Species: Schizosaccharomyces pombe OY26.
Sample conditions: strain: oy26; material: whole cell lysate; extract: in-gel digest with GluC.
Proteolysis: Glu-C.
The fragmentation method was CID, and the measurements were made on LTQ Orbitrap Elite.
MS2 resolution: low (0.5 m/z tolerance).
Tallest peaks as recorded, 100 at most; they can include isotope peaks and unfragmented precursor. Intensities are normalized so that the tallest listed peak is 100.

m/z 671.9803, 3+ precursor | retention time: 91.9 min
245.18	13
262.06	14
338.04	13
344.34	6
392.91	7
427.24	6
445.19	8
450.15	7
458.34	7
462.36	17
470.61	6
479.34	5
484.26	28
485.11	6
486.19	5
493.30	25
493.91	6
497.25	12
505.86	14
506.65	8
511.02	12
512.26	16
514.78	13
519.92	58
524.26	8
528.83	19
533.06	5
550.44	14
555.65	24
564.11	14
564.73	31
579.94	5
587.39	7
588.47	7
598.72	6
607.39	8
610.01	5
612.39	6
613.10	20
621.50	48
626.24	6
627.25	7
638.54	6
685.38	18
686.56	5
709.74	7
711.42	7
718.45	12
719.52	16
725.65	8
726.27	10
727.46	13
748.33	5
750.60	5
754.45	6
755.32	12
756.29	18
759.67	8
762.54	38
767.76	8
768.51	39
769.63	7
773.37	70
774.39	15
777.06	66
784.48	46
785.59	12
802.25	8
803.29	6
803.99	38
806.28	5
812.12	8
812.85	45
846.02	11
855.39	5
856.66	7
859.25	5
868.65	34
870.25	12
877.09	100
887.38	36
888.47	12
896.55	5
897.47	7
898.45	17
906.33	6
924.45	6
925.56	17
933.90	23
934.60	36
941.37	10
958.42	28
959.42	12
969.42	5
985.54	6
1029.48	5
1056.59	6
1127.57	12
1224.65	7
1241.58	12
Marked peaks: y2 at 262.06, y4-NH3 at 445.19, b9-H2O++ at 484.26, b9++ at 493.30, b10-H2O++ at 519.92, b10++ at 528.83, b11++ at 564.73, b12++ at 621.50, b6 at 685.38, b6 isotope at 686.56, b14-H2O++ at 718.45, b14++ at 727.46, y7-H2O at 755.32, y7-NH3 at 756.29, y7 at 773.37, y7 isotope at 774.39, b15++ at 777.06, b7 at 784.48, b7 isotope at 785.59, b16++ at 812.85, b17++ at 877.09, y8 at 887.38, y8 isotope at 888.47, b8 at 898.45, b18++ at 933.90, y9-NH3 at 941.37, y9 at 958.42, y9 isotope at 959.42, b9 at 985.54, y10 at 1029.48, b10 at 1056.59, b11 at 1127.57, b12 at 1241.58
Best hit: RGWGDLVNSAANPDVAENE
Probability: 99%
PTMs: none
Chemical formula: C84H128N26O32
Calculated mass: 2012.9188 Da
Intensity explained: 54%
Bond coverage: 12 of 18
Protein: Ribosome-associated protein oga1 (oga1, O42914)
Protein positions: 139-157
Species: Schizosaccharomyces pombe
Observed mass: 2012.919 Da
Residues the ladder does not order: R1-L6, P13-D14